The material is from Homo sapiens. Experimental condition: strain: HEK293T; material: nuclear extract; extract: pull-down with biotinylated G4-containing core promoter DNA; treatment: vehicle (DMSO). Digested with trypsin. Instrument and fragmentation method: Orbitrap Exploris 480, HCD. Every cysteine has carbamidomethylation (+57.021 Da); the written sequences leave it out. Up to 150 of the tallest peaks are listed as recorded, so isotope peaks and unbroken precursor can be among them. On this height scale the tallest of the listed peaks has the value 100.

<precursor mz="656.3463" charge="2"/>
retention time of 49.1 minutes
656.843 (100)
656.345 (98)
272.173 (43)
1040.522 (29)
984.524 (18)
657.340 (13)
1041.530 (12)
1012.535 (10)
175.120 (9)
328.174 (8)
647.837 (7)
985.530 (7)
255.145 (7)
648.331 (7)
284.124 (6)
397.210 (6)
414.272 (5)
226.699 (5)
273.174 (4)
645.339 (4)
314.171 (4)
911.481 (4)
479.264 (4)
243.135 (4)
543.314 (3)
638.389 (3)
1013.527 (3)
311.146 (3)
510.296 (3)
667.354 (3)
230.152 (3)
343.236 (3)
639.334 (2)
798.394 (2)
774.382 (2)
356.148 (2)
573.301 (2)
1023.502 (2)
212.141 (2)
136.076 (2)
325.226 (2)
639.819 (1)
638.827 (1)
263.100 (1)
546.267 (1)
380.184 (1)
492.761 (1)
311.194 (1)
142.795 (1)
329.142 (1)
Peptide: NGRPLEMIEPR
Estimated probability: 99%
Mass error: +1.2 ppm
Matched intensity: 82%
Protein match: Small ribosomal subunit protein uS9 (RPS16, P62249)
Location: 35-45
Species: Homo sapiens
Observed mass: 1310.678 Da
Identified fragments:
precursor++ 13C 656.843
precursor++ 656.345
y2 272.173
b9 1040.522
y8 984.524
precursor++ 13C2 657.340
b9 13C 1041.530
y1 175.120
b3 328.174
precursor-NH3++ 647.837
y8 13C 985.530
y2-NH3 255.145
y2 13C 273.174
y5 645.339
y5-H2O++ 314.171
b8 911.481
int(LE) 243.135
b3-NH3 311.146
b6 667.354
b7 798.394
y6 774.382
b9-NH3 1023.502
y8++ 492.761